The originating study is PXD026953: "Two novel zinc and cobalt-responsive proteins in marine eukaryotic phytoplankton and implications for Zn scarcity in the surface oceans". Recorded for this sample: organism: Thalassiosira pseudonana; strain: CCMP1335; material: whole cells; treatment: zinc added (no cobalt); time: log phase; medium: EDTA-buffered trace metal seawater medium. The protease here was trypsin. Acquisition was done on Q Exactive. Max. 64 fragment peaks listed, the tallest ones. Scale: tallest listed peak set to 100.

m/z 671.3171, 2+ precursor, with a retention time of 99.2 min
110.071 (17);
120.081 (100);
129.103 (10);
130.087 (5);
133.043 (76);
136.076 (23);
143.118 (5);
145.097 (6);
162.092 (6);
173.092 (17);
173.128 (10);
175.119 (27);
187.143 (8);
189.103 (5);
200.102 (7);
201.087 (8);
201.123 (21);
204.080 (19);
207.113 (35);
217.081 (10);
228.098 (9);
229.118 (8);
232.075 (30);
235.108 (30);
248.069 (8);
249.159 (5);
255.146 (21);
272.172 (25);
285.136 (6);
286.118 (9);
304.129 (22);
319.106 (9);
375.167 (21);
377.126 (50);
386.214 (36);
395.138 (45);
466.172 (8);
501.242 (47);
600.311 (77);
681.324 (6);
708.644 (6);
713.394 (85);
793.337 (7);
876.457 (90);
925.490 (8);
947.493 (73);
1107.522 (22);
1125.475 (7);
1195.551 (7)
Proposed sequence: FSC(+57.02)AYLVDNPR (99%)
Modifications: carbamidomethylation on C3
Chemical formula: C59H88N16O18S
Calculated mass: 1340.6183 Da
Mass error: +1.0 ppm
Bonds covered: 9 of 10
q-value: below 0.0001
Measured neutral mass: 1340.620 Da
Marked peaks:
110.071 (17) = ?;
120.081 (100) = imm. F;
129.103 (10) = ?;
130.087 (5) = ?;
133.043 (76) = imm. C(cam);
136.076 (23) = imm. Y;
143.118 (5) = ?;
145.097 (6) = ?;
162.092 (6) = ?;
173.092 (17) = ?;
173.128 (10) = ?;
175.119 (27) = y1;
187.143 (8) = ?;
189.103 (5) = ?;
200.102 (7) = ?;
201.087 (8) = ?;
201.123 (21) = ?;
204.080 (19) = C(+57.02)A-CO internal;
207.113 (35) = a2;
217.081 (10) = ?;
228.098 (9) = ?;
229.118 (8) = ?;
232.075 (30) = C(+57.02)A internal;
235.108 (30) = b2;
248.069 (8) = SC(+57.02) internal;
249.159 (5) = ?;
255.146 (21) = y2-NH3;
272.172 (25) = y2;
285.136 (6) = ?;
286.118 (9) = ?;
304.129 (22) = ?;
319.106 (9) = SC(+57.02)A internal;
375.167 (21) = ?;
377.126 (50) = b3-H2O;
386.214 (36) = y3;
395.138 (45) = b3;
466.172 (8) = b4;
501.242 (47) = y4;
600.311 (77) = y5;
681.324 (6) = ?;
708.644 (6) = ?;
713.394 (85) = y6;
793.337 (7) = ?;
876.457 (90) = y7;
925.490 (8) = ?;
947.493 (73) = y8;
1107.522 (22) = y9;
1125.475 (7) = ?;
1195.551 (7) = ?